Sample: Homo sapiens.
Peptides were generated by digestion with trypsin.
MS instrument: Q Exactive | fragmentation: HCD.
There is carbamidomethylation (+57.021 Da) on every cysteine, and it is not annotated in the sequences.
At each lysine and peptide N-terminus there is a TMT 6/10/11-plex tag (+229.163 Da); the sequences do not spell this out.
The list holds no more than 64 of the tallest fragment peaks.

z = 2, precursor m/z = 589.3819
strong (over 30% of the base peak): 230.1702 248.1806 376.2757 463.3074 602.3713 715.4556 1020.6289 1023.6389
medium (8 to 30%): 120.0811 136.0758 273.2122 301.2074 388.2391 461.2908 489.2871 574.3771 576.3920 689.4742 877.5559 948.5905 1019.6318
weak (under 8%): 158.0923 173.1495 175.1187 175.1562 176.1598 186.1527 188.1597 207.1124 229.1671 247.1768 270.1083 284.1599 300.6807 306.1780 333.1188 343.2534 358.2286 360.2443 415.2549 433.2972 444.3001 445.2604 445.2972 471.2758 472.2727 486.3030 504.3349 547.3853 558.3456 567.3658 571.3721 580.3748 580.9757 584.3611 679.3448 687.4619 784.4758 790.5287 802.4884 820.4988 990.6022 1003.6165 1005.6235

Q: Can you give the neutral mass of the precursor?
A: 1176.749 Da, obtained as 2 × (m/z − 1.00728).

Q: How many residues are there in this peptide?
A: Residue count: 7.

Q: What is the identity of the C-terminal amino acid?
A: Lysine, written K.

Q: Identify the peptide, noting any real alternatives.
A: ASTLLSK
Assignment confidence: confident, 99%

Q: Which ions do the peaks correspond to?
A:
376.2757,y1
463.3074,y2
576.3920,y3
689.4742,y4
790.5287,y5
877.5559,y6
301.2074,b1
388.2391,b2
489.2871,b3
602.3713,b4
715.4556,b5
802.4884,b6
445.2972,y2-18
471.2758,b3-18
584.3611,b4-18
784.4758,b6-18
273.2122,a1
360.2443,a2
461.2908,a3
574.3771,a4
687.4619,a5
580.3748,precursor-18^2
415.2549,STLL internal
230.1702,cleaved tag

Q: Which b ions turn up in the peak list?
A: b1, b2, b3, b4, b5 and b6.